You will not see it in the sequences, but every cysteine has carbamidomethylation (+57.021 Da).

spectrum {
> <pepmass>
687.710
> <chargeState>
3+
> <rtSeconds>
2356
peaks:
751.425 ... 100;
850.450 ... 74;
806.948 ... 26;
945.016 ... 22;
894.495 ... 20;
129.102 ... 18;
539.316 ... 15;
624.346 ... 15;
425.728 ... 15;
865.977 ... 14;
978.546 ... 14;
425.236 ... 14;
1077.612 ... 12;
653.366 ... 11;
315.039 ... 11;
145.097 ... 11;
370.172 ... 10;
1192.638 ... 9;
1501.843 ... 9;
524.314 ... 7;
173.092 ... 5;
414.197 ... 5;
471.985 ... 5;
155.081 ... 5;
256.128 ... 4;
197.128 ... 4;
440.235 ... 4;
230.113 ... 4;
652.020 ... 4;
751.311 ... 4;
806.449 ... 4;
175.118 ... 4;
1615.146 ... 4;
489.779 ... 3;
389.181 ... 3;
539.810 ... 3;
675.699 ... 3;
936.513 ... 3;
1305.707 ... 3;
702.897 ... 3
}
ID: ATTGTQPVLDVKPEAIHQR
Confidence: 99%
Chemical formula: C89H149N27O29; Species: Homo sapiens; Observed mass: 2060.108 Da; Order not shown by the fragments: A1-T2, T5-Q6, P13-I16, H17-Q18
Peaks accounted for: 145.097 is a2 | 155.081 is b2-H2O | 173.092 is b2 | 175.118 is y1 | 197.128 is int(PV) | 230.113 is int(TQ) | 256.128 is b3-H2O | 414.197 is b5-H2O | 425.236 is int(PVLD) | 425.728 is y7++ | 440.235 is y3 | 489.779 is y8++ | 539.316 is y9++ | 653.366 is y11++ | 702.897 is y12++ | 751.425 is y13++ | 806.449 is y14-H2O++ | 806.948 is y14-NH3++ | 850.450 is y7 | 865.977 is y15++ | 894.495 is y16++ | 945.016 is y17++ | 978.546 is y8 | 1077.612 is y9 | 1192.638 is y10 | 1501.843 is y13

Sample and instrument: The analysed material came from Homo sapiens. Method used for fragmentation: HCD.